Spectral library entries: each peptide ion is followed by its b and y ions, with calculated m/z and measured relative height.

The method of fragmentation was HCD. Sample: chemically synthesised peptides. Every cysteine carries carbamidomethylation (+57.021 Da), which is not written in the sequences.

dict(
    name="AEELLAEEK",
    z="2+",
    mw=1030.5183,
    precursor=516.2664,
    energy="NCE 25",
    ms2={147.113: (12, "y(1)"), 201.087: (85, "b(2)"), 276.155: (15, "y(2)"), 295.163: (2, "y(5)++"), 330.130: (37, "b(3)"), 405.198: (22, "y(3)"), 416.227: (5, "y(7)++"), 443.214: (21, "b(4)"), 476.235: (48, "y(4)"), 480.748: (2, "y(8)++"), 556.298: (9, "b(5)"), 589.319: (50, "y(5)"), 627.335: (3, "b(6)"), 702.403: (40, "y(6)"), 756.377: (2, "b(7)"), 831.446: (100, "y(7)"), 960.488: (4, "y(8)")}
)

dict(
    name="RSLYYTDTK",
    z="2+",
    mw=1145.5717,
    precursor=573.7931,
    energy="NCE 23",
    ms2={147.113: (9, "y(1)"), 248.160: (75, "y(2)"), 363.187: (3, "y(3)"), 464.235: (2, "y(4)"), 500.740: (2, "b(8)++"), 520.288: (4, "b(4)"), 627.298: (2, "y(5)"), 683.351: (5, "b(5)"), 784.399: (6, "b(6)"), 899.426: (100, "b(7)"), 990.478: (1, "y(8)"), 1000.473: (13, "b(8)")}
)

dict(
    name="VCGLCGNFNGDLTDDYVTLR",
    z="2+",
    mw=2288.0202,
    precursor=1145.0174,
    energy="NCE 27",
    ms2={175.119: (25, "y(1)"), 260.106: (24, "b(2)"), 288.203: (21, "y(2)"), 317.128: (62, "b(3)"), 389.251: (78, "y(3)"), 430.212: (46, "b(4)"), 881.436: (22, "y(7)"), 982.484: (71, "y(8)"), 1015.468: (20, "y(18)++"), 1210.595: (16, "y(10)"), 1267.616: (76, "y(11)"), 1381.659: (100, "y(12)"), 1528.728: (60, "y(13)"), 1642.771: (14, "y(14)"), 1699.792: (83, "y(15)"), 1859.823: (22, "y(16)")}
)

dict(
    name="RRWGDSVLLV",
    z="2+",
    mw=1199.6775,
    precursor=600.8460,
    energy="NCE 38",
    ms2={118.086: (15, "y(1)"), 231.170: (20, "y(2)"), 336.172: (100, "b(5)++"), 379.688: (45, "b(6)++"), 429.222: (44, "b(7)++"), 485.764: (53, "b(8)++"), 542.307: (12, "b(9)++"), 671.337: (7, "b(5)"), 758.369: (6, "b(6)"), 857.438: (13, "b(7)"), 970.522: (14, "b(8)")}
)

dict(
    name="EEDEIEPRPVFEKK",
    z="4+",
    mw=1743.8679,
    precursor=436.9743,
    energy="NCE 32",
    ms2={147.113: (20, "y(1)"), 259.092: (2, "b(2)"), 275.208: (13, "y(2)"), 276.163: (2, "y(4)++"), 334.203: (10, "y(8)+++"), 374.119: (3, "b(3)"), 374.224: (1, "y(6)++"), 404.250: (3, "y(3)"), 452.274: (3, "y(7)++"), 496.268: (1, "y(12)+++"), 500.801: (100, "y(8)++"), 503.162: (4, "b(4)"), 551.319: (6, "y(4)"), 565.322: (29, "y(9)++"), 621.864: (23, "y(10)++"), 686.385: (3, "y(11)++"), 747.440: (3, "y(6)")}
)

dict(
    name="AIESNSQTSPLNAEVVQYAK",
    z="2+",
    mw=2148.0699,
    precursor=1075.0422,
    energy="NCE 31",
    ms2={185.128: (22, "b(2)"), 218.150: (14, "y(2)"), 314.171: (15, "b(3)"), 381.213: (21, "y(3)"), 509.272: (35, "y(4)"), 602.278: (13, "b(6)"), 608.340: (33, "y(5)"), 707.409: (17, "y(6)"), 836.451: (12, "y(7)"), 907.488: (18, "y(8)"), 1021.531: (23, "y(9)"), 1231.668: (100, "y(11)"), 1318.700: (57, "y(12)"), 1419.748: (37, "y(13)"), 1634.838: (12, "y(15)")}
)

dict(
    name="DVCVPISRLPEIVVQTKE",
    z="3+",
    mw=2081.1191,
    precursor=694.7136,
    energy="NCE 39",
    ms2={148.060: (8, "y(1)"), 215.103: (45, "b(2)"), 276.155: (52, "y(2)"), 375.133: (100, "b(3)"), 377.203: (38, "y(3)"), 474.202: (3, "b(4)"), 505.262: (14, "y(4)"), 569.308: (2, "b(10)++"), 604.330: (17, "y(5)"), 699.901: (4, "y(12)++"), 703.398: (6, "y(6)"), 756.443: (2, "y(13)++"), 804.970: (35, "y(14)++"), 816.483: (3, "y(7)"), 854.504: (2, "y(15)++"), 927.472: (3, "b(8)"), 934.519: (2, "y(16)++"), 1042.578: (4, "y(9)"), 1266.651: (2, "b(11)")}
)

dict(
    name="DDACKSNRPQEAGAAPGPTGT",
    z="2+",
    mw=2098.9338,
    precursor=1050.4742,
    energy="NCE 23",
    ms2={375.187: (5, "y(4)"), 432.209: (1, "y(5)"), 462.129: (2, "b(4)"), 529.262: (100, "y(6)"), 600.299: (16, "y(7)"), 671.336: (1, "y(8)"), 677.256: (1, "b(6)"), 728.357: (3, "y(9)"), 786.347: (4, "b(15)++"), 791.299: (1, "b(7)"), 799.394: (4, "y(10)"), 819.913: (3, "y(17)++"), 834.873: (5, "b(16)++"), 863.384: (6, "b(17)++"), 899.929: (3, "y(18)++"), 928.437: (1, "y(11)"), 935.447: (37, "y(19)++"), 947.400: (5, "b(8)"), 962.434: (13, "b(19)++"), 990.945: (13, "b(20)++"), 992.961: (21, "y(20)++"), 1153.548: (4, "y(13)"), 1172.511: (1, "b(10)"), 1301.554: (2, "b(11)"), 1372.591: (3, "b(12)"), 1500.650: (2, "b(14)"), 1571.687: (3, "b(15)")}
)

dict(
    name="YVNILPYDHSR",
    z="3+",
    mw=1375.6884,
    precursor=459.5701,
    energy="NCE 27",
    ms2={175.119: (2, "y(1)"), 200.109: (1, "y(3)++"), 257.622: (1, "y(4)++"), 262.151: (2, "y(2)"), 263.139: (18, "b(2)"), 339.154: (2, "y(5)++"), 377.182: (10, "b(3)"), 387.680: (59, "y(6)++"), 399.210: (12, "y(3)"), 444.222: (32, "y(7)++"), 490.266: (3, "b(4)"), 500.764: (2, "y(8)++"), 514.237: (7, "y(4)"), 557.786: (9, "y(9)++"), 558.280: (5, "b(9)++"), 603.350: (1, "b(5)"), 607.320: (3, "y(10)++"), 677.300: (10, "y(5)"), 774.353: (100, "y(6)"), 887.437: (23, "y(7)"), 1000.521: (1, "y(8)"), 1114.564: (1, "y(9)")}
)

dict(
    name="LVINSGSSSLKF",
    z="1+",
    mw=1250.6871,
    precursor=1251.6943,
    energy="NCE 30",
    ms2={213.160: (67, "b(2)"), 294.181: (80, "y(2)"), 326.244: (38, "b(3)"), 407.265: (24, "y(3)"), 440.287: (24, "b(4)"), 494.297: (17, "y(4)"), 527.319: (32, "b(5)"), 581.329: (69, "y(5)"), 668.361: (48, "y(6)"), 671.372: (22, "b(7)"), 725.383: (76, "y(7)"), 812.415: (100, "y(8)"), 926.458: (98, "y(9)"), 958.520: (20, "b(10)"), 1039.542: (93, "y(10)"), 1086.615: (24, "b(11)"), 1138.610: (18, "y(11)")}
)

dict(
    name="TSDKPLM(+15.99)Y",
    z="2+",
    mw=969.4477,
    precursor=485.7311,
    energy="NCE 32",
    ms2={182.081: (66, "y(1)"), 189.087: (64, "b(2)"), 304.114: (6, "b(3)"), 321.676: (3, "b(6)++"), 329.117: (48, "y(2)"), 395.194: (5, "b(7)++"), 432.209: (6, "b(4)"), 442.201: (7, "y(3)"), 529.262: (6, "b(5)"), 539.253: (100, "y(4)"), 642.346: (44, "b(6)"), 667.348: (19, "y(5)"), 782.375: (56, "y(6)"), 789.381: (12, "b(7)"), 869.407: (58, "y(7)")}
)